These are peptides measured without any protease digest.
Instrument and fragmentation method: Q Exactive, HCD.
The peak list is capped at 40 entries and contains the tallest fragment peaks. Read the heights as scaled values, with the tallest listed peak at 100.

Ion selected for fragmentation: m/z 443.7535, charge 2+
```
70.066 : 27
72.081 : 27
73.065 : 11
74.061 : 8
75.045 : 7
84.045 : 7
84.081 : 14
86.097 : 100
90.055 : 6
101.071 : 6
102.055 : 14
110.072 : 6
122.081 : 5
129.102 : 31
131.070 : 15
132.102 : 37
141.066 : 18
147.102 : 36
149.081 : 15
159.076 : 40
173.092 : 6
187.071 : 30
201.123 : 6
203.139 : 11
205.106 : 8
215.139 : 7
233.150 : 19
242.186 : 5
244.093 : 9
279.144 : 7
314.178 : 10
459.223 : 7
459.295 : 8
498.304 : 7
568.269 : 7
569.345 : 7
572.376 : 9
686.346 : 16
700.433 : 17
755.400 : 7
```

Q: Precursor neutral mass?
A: 885.492 Da, calculated as (m/z − 1.00728) × 2.

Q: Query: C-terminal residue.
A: Leucine or isoleucine, L/I.

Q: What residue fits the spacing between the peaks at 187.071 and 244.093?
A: The spacing of 57.022 matches glycine (G), whose residue mass is 57.021.

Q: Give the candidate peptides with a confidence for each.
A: GEGALKQAL
Confidence: 90%
Competing matches: GEQLQKAI, 5%

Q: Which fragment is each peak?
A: 84.05 is imm. E-H2O, 84.08 is imm. K-NH3, 86.10 is imm. L/I, 101.07 is imm. Q, 102.06 is imm. E, 132.10 is y1, 159.08 is a2, 187.07 is b2, 203.14 is y2, 242.19 is internal LK, 244.09 is b3, 459.30 is y4, 572.38 is y5, 700.43 is y7, 755.40 is b8

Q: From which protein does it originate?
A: Elongation factor G, mitochondrial (GFM1, Q96RP9), residues 630 to 638.

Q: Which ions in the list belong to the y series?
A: y1, y2, y4, y5 and y7.